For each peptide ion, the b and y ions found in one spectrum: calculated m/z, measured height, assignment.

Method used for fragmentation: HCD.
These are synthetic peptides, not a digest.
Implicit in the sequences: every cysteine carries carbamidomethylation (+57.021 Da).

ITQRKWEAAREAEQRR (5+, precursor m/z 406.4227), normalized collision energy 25
#1 175.119: 9 (y1)
#2 215.139: 13 (b2)
#3 230.143: 100 (y3²⁺)
#4 250.153: 1 (b4²⁺)
#5 314.200: 2 (b5²⁺)
#6 330.183: 8 (y5²⁺)
#7 362.864: 26 (y9³⁺)
#8 394.704: 2 (y6²⁺)
#9 405.878: 21 (y10³⁺)
#10 457.249: 2 (b11³⁺)
#11 459.279: 1 (y3)
#12 467.904: 27 (y11³⁺)
#13 471.761: 3 (b7²⁺)
#14 480.928: 2 (b12³⁺)
#15 508.273: 1 (y8²⁺)
#16 510.603: 4 (y12³⁺)
#17 523.943: 25 (b13³⁺)
#18 543.792: 2 (y9²⁺)
#19 562.636: 1 (y13³⁺)
#20 608.313: 1 (y10²⁺)
#21 627.394: 2 (b5)
#22 701.353: 1 (y11²⁺)
#23 720.889: 1 (b12²⁺)

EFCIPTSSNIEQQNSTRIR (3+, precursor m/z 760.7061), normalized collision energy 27
#1 175.119: 2 (y1)
#2 277.118: 1 (b2)
#3 437.149: 9 (b3)
#4 566.297: 1 (y9²⁺)
#5 679.860: 1 (y11²⁺)
#6 766.892: 2 (y13²⁺)
#7 817.416: 5 (y14²⁺)
#8 865.943: 100 (y15²⁺)
#9 922.485: 8 (y16²⁺)
#10 1002.500: 10 (y17²⁺)

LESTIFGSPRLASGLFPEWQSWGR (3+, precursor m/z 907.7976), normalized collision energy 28
#1 175.119: 3 (y1)
#2 232.140: 3 (y2)
#3 243.134: 31 (b2)
#4 330.166: 7 (b3)
#5 418.220: 2 (y3)
#6 431.214: 10 (b4)
#7 505.252: 8 (y4)
#8 523.246: 39 (y8²⁺)
#9 544.298: 8 (b5)
#10 596.780: 14 (y9²⁺)
#11 633.310: 6 (y5)
#12 691.366: 2 (b6)
#13 708.878: 5 (b14²⁺)
#14 748.388: 2 (b7)
#15 765.420: 3 (b15²⁺)
#16 817.410: 2 (y14²⁺)
#17 819.390: 12 (y6)
#18 835.420: 1 (b8)
#19 838.954: 1 (b16²⁺)
#20 943.987: 11 (y16²⁺)
#21 948.432: 6 (y7)
#22 987.503: 10 (y17²⁺)
#23 1016.013: 48 (y18²⁺)
#24 1045.485: 57 (y8)
#25 1089.548: 100 (y19²⁺)
#26 1146.090: 23 (y20²⁺)
#27 1192.553: 10 (y9)
#28 1196.614: 10 (y21²⁺)
#29 1240.130: 37 (y22²⁺)
#30 1304.651: 5 (y23²⁺)
#31 1305.637: 5 (y10)
#32 1416.748: 4 (b14)
#33 1449.691: 1 (y12)
#34 1529.832: 6 (b15)
#35 1676.901: 6 (b16)

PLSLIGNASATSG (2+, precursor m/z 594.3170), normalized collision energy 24
#1 163.071: 100 (y2)
#2 211.144: 25 (b2)
#3 264.119: 55 (y3)
#4 298.176: 11 (b3)
#5 335.156: 8 (y4)
#6 411.260: 48 (b4)
#7 524.344: 50 (b5)
#8 664.290: 26 (y8)
#9 695.409: 22 (b7)
#10 766.446: 22 (b8)
#11 853.478: 18 (b9)
#12 924.515: 30 (b10)
#13 1025.563: 39 (b11)

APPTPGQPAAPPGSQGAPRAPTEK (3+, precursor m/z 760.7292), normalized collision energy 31
#1 147.113: 9 (y1)
#2 169.097: 48 (b2)
#3 266.150: 8 (b3)
#4 367.198: 27 (b4)
#5 399.727: 4 (y7²⁺)
#6 649.330: 18 (b7)
#7 696.865: 100 (y14²⁺)
#8 732.384: 9 (y15²⁺)
#9 746.383: 6 (b8)
#10 798.447: 19 (y7)
#11 816.429: 35 (y17²⁺)
#12 817.420: 58 (b9)
#13 888.457: 19 (b10)
#14 926.505: 9 (y9)
#15 957.495: 32 (y20²⁺)
#16 1056.545: 9 (y22²⁺)
#17 1295.670: 12 (y13)
#18 1392.723: 29 (y14)
#19 1631.850: 9 (y17)

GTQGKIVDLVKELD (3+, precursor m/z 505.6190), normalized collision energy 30
#1 134.045: 59 (y1)
#2 159.076: 57 (b2)
#3 344.156: 18 (b4)
#4 472.251: 32 (b5)
#5 504.266: 100 (y4)
#6 506.295: 23 (b10²⁺)
#7 585.336: 98 (b6)
#8 603.335: 99 (y5)
#9 614.861: 37 (y11²⁺)
#10 634.864: 36 (b12²⁺)
#11 678.890: 41 (y12²⁺)
#12 684.404: 31 (b7)
#13 716.419: 32 (y6)
#14 799.431: 48 (b8)
#15 831.446: 64 (y7)
#16 930.514: 34 (y8)

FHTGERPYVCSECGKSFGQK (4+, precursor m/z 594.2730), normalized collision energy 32
#1 147.113: 23 (y1)
#2 240.134: 5 (y4²⁺)
#3 285.135: 100 (b2)
#4 332.193: 8 (y3)
#5 386.182: 8 (b3)
#6 456.224: 15 (y8²⁺)
#7 479.261: 5 (y4)
#8 494.735: 3 (b8²⁺)
#9 544.270: 7 (b9²⁺)
#10 564.261: 4 (y10²⁺)
#11 566.293: 23 (y5)
#12 624.285: 5 (b10²⁺)
#13 644.276: 4 (y11²⁺)
#14 663.637: 23 (y17³⁺)
#15 667.801: 4 (b11²⁺)
#16 693.811: 4 (y12²⁺)
#17 697.319: 94 (y18³⁺)
#18 732.322: 9 (b12²⁺)
#19 743.005: 4 (y19³⁺)
#20 743.326: 9 (b19³⁺)
#21 751.410: 13 (y7)
#22 840.848: 9 (b14²⁺)
#23 911.440: 10 (y8)
#24 1127.515: 4 (y10)

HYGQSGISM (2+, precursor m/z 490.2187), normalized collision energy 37
#1 150.058: 100 (y1)
#2 237.090: 78 (y2)
#3 287.124: 2 (b5²⁺)
#4 301.130: 39 (b2)
#5 358.151: 7 (b3)
#6 407.196: 5 (y4)
#7 415.693: 2 (b8²⁺)
#8 486.210: 15 (b4)
#9 573.242: 6 (b5)
#10 630.263: 55 (b6)
#11 743.347: 15 (b7)

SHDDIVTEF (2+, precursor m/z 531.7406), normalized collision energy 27
#1 166.086: 100 (y1)
#2 225.098: 4 (b2)
#3 295.129: 7 (y2)
#4 384.680: 3 (b7²⁺)
#5 396.177: 10 (y3)
#6 455.152: 15 (b4)
#7 568.236: 47 (b5)
#8 667.305: 59 (b6)
#9 768.352: 22 (b7)
#10 897.395: 29 (b8)